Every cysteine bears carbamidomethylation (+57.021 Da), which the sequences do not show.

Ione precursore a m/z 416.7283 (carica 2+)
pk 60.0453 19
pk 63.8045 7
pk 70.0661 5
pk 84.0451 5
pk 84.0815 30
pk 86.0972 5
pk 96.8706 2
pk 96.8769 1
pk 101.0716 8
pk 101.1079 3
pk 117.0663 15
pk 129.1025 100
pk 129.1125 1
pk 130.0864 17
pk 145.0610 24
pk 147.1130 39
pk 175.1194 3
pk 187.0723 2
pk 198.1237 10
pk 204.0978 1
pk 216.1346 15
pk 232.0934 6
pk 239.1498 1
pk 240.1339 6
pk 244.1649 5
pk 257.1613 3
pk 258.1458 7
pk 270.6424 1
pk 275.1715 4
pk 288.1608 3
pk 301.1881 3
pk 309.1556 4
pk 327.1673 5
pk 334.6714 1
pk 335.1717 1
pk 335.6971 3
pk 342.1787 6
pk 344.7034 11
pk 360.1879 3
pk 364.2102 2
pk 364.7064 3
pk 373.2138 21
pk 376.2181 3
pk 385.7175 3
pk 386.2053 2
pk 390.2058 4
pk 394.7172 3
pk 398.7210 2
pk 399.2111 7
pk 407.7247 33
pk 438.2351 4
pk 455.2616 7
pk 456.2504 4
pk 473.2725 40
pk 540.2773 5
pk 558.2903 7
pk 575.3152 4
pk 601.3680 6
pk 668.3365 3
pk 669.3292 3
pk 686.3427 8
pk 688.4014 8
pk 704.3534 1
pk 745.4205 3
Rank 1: SGSKPTQK
Match confidence: 99%
Modifications: none
Elemental formula: C34H61N11O13
Calculated monoisotopic mass: 831.4450 Da
Precursor mass error: -3.6 ppm
Explained intensity: 87%
Backbone bonds with an ion: 7 of 7
Specificity: one end was not made by the enzyme
Order not fixed by the main ion series: none
Labelled peaks: 60.05 (a1); 70.07 (imm(P)); 84.05 (imm(Q-NH3)); 84.08 (imm(K-NH3)); 101.07 (imm(Q)); 101.11 (imm(K)); 117.07 (a2); 129.10 (y1-H2O); 130.09 (y1-NH3); 145.06 (b2); 147.11 (y1); 198.12 (internal-SK-H2O); 204.10 (a3); 216.13 (internal-SK); 232.09 (b3); 257.16 (y2-H2O); 258.15 (y2-NH3); 270.64 (b6-H2O^2); 275.17 (y2); 301.19 (y5^2); 309.16 (internal-PTQ-H2O); 327.17 (internal-PTQ); 334.67 (b7-H2O^2); 335.70 (y6-H2O^2); 342.18 (b4-H2O); 344.70 (y6^2); 360.19 (b4); 364.21 (y7-H2O^2); 373.21 (y7^2); 376.22 (y3); 407.72 (parent-H2O^2); 455.26 (y4-H2O); 456.25 (y4-NH3); 473.27 (y4); 540.28 (b6-H2O); 558.29 (b6); 601.37 (y5); 668.34 (b7-H2O); 686.34 (b7); 688.40 (y6); 745.42 (y7)

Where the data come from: Sample details: organism: Synechococcus; treatment: cyanophage infection. Digested with trypsin. For these measurements the instrument was Q Exactive and fragmentation was done by HCD.